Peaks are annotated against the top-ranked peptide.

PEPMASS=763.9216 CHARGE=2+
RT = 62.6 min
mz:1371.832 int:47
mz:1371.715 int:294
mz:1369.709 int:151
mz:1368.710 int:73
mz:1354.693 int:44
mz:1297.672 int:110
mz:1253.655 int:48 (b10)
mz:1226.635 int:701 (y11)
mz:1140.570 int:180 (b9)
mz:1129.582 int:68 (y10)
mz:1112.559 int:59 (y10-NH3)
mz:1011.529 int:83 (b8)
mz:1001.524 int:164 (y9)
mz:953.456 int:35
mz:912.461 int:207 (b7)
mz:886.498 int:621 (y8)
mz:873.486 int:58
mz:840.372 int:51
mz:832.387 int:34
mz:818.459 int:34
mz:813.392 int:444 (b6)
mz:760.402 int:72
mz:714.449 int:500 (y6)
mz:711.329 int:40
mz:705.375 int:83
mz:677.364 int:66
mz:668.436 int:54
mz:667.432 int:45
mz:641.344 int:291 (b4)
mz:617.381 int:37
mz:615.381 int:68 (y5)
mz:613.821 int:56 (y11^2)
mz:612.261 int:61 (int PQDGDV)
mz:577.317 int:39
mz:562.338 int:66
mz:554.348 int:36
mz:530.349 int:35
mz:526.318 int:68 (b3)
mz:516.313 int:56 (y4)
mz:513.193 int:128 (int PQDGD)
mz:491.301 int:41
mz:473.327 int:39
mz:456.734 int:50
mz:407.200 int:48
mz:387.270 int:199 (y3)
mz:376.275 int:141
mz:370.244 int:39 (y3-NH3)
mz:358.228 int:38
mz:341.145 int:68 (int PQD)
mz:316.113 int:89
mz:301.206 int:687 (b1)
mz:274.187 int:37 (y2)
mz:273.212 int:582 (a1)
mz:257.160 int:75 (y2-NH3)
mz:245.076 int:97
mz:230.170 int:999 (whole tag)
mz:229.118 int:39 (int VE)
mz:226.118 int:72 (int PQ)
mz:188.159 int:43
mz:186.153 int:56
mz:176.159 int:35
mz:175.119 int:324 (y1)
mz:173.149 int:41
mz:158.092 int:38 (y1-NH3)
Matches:
#1 [+229.1629]-APQDGDVVELVR: almost certain, 99%
Modifications: a TMT 6/10/11-plex tag on the N-terminus; Matched intensity: 76%; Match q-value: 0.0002; Protein: AT07710p (Dmel\CG7910, Q9VHW0); Residues: 148-159; Species: Drosophila melanogaster; Precursor neutral mass: 1525.829 Da; Order not fixed by the main ion series: G5-D6

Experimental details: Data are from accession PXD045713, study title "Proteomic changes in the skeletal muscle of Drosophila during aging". Organism: Drosophila melanogaster. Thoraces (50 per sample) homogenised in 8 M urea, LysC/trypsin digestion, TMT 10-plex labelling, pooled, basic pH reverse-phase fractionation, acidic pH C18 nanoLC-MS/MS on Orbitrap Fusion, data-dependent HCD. Sample conditions: run type: fraction series; strain: w1118; material: thorax (skeletal muscle), male; mixed conditions: age 1 week and 8 weeks; fraction: 2. Proteolysis was carried out with trypsin. MS/MS on Orbitrap Fusion, fragmentation by HCD.